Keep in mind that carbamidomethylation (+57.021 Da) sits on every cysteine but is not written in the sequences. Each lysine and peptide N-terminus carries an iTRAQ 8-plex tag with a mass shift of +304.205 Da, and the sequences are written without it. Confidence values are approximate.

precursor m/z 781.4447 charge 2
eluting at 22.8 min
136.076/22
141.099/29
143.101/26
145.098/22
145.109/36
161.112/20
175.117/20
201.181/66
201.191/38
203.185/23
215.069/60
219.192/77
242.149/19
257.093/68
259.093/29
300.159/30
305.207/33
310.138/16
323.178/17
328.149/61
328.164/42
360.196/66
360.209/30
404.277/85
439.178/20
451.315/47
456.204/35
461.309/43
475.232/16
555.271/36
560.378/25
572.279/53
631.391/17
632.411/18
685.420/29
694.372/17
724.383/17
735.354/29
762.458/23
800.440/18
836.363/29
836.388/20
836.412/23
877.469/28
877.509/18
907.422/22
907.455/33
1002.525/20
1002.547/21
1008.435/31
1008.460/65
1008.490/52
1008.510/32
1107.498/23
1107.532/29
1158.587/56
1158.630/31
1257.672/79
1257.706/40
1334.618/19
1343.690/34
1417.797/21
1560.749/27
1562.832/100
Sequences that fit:
1. VGVAMDFSK, probability 98%
PTMs: only the fixed ones
Molecular formula: C56[13C]14H116N16[15N]2O19S
Calculated monoisotopic mass: 1560.8795 Da
Error: -3.0 ppm
Share of listed intensity explained: 16%
Cleavages seen: 6 of 8
From protein: UspA domain-containing protein (Ahy_A04g019444, A0A445DFY6)
Residues: 7-15
Organism: Arachis hypogaea
Neutral mass: 1560.875 Da
Annotation:
* 404.28 = b1
* 451.32 = y1
* 461.31 = b2
* 560.38 = b3
* 685.42 = y3
* 762.46 = b5
* 800.44 = y4
* 877.47 = b6
* 1002.53 = y6
* 1158.63 = y8

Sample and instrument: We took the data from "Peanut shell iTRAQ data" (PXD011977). The sample was taken from Arachis hypogaea. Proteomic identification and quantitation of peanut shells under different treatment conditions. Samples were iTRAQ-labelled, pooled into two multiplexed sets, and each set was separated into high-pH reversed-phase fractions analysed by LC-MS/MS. Recorded for this sample: run type: fraction series; material: shell; extract: high-pH reversed-phase peptide fraction; itraq channels: mixed treatment conditions. Protease for the digest: trypsin. The mass spectrometer was TripleTOF 5600.